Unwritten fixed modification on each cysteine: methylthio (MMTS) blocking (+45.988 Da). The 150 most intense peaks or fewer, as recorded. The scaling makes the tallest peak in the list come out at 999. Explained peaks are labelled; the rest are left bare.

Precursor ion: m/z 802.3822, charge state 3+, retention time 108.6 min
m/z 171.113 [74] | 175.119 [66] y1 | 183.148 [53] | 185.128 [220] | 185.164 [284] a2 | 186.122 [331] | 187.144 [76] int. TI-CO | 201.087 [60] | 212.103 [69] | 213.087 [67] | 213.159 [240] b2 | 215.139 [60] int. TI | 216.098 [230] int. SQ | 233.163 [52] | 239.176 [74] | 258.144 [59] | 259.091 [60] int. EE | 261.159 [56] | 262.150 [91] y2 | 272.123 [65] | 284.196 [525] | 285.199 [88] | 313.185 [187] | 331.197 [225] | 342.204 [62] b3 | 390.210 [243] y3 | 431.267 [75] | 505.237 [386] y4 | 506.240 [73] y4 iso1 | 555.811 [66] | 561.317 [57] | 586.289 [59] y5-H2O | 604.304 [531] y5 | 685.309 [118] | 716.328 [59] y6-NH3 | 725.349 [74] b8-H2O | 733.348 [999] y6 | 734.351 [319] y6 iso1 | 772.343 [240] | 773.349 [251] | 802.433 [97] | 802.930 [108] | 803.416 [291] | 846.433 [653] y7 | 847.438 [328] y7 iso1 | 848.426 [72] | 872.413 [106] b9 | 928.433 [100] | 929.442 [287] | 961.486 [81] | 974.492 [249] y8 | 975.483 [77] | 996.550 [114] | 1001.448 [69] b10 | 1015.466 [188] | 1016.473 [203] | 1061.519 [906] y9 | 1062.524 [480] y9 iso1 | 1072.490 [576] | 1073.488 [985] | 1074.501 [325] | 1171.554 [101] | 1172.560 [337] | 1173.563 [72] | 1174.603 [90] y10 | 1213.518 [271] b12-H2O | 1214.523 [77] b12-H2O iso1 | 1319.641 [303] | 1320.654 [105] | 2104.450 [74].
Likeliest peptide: VLEGDAGTEEETISQLEVDQSR
Assignment confidence: very high, 99%
PTMs: none; Chemical formula: C98H161N27O43; Monoisotopic mass: 2404.1242 Da; Mass error: +0.3 ppm; Backbone bonds with an ion: 14 of 21; Source protein: Nucleoporin NUP157 (NUP157, P40064)

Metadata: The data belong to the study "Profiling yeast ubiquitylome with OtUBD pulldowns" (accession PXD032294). Taxonomy: Saccharomyces cerevisiae. Sample conditions: material: whole cell lysate, affinity pulldown eluate; medium: YPD; time: mid-exponential phase. Cleavage enzyme: trypsin. The mass spectrometer used for acquisition was Q Exactive.